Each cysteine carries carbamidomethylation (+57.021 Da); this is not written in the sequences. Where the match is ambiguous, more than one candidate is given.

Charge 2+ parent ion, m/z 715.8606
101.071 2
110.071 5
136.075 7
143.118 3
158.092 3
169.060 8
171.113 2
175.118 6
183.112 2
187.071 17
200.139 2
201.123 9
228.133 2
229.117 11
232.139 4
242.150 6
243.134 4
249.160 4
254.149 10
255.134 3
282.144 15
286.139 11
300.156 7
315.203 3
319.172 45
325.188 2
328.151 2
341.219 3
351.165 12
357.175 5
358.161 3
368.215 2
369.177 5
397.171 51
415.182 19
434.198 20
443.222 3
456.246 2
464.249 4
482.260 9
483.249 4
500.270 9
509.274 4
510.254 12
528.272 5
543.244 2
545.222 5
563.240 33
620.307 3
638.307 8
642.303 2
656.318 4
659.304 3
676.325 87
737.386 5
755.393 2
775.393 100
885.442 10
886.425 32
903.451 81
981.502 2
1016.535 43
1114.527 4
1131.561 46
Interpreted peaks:
- 175.118: y1
- 232.139: y2
- 319.172: y3
- 434.198: y4
- 563.240: y5
- 676.325: y6
- 775.393: y7
- 903.451: y8
- 1016.535: y9
- 1131.561: y10
- 187.071: b2
- 300.156: b3
- 415.182: b4
- 656.318: b6
- 755.393: b7
- 158.092: y1-NH3
- 659.304: y6-NH3
- 885.442: y8-H2O
- 886.425: y8-NH3
- 443.222: y8-H2O(2+)
- 1114.527: y10-NH3
- 169.060: b2-H2O
- 282.144: b3-H2O
- 397.171: b4-H2O
- 510.254: b5-H2O
- 638.307: b6-H2O
- 737.386: b7-H2O
- 143.118: int GL-CO
- 171.113: int GL
- 200.139: int QV-CO
- 201.123: int LD-CO
- 228.133: int QV
- 229.117: int LD
- 242.150: int LQ
- 243.134: int LE
- 286.139: int GLD
- 341.219: int LQV
- 357.175: int DLQ
- 358.161: int LED
- 456.246: int DLQV
- 101.071: Imm-Q
Best candidate: EGLDLQVLEDSGR
Estimated confidence: 0.99
Modifications: none
Elemental formula: C59H99N17O24
Monoisotopic mass: 1429.7049 Da
Error: +1.2 ppm
Intensity explained: 87%
Cleavages seen: 11 of 12
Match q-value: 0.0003
Neutral mass: 1429.707 Da
Order not shown by the fragments: E1-G2

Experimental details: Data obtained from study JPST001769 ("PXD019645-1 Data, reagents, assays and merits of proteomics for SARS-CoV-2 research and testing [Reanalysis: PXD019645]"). Cell line proteomes, likely fractionated for deep coverage and in part stable isotope labelled; LC-MS/MS on Orbitrap Fusion Lumos; reprocessed with MaxQuant. Enzymatic digestion was performed using trypsin. Acquisition instrument: Orbitrap Fusion Lumos.